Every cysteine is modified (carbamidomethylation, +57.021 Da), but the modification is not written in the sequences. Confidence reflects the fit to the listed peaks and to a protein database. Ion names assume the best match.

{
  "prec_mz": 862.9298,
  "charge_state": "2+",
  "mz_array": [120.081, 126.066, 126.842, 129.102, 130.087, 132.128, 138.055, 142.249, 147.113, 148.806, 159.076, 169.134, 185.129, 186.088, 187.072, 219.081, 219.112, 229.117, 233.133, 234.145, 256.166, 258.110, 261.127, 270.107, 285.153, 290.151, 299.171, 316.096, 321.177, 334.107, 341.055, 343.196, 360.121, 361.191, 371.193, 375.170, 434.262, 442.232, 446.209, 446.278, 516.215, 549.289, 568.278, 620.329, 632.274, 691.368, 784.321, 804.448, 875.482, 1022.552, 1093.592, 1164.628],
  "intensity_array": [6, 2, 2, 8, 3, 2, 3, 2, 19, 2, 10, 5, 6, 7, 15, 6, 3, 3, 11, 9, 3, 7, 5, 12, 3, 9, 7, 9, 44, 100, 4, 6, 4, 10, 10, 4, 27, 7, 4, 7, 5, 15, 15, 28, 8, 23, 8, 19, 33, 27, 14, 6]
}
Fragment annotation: 120.081: imm(F) | 129.102: y1-18 | 130.087: y1-17 | 147.113: y1 | 159.076: a2 | 185.129: int AL | 186.088: int NA | 187.072: b2 | 219.081: int AM(ox) | 219.112: int AF | 229.117: int DI | 233.133: int M(ox)L-28 | 234.145: y2 | 256.166: int ALA | 258.110: int AAD | 261.127: int M(ox)L | 270.107: b3-64 | 290.151: int AAF | 299.171: int LNA | 316.096: b3-18 | 321.177: y3 | 334.107: b3 | 371.193: int LAAD | 375.170: int M(ox)LN | 434.262: y4 | 446.209: int AM(ox)LN | 549.289: y5 | 568.278: b6-64 | 620.329: y6 | 632.274: b6 | 691.368: y7 | 804.448: y8 | 875.482: y9 | 1022.552: y10 | 1093.592: y11 | 1164.628: y12
Candidate: DAM(ox)LNAAFALAADISSK - 99%
Modified residues: oxidation on M3
Formula: C74H121N19O26S
Precursor error: -0.0 ppm
Backbone bonds with an ion: 14 of 16
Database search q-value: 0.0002
From protein: Delta(3,5)-Delta(2,4)-dienoyl-CoA isomerase, mitochondrial (Ech1, O35459)
Location: 250-266
Neutral mass: 1723.845 Da

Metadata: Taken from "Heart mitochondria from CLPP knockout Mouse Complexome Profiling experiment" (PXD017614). Source organism: Mus musculus. Sample details: material: heart mitochondria; extract: digitonin, BN-PAGE gel slices. Protein cleavage by trypsin. These spectra were measured on Q Exactive. Multiply charged fragments may be listed at their singly charged m/z, since the data were charge-deconvoluted.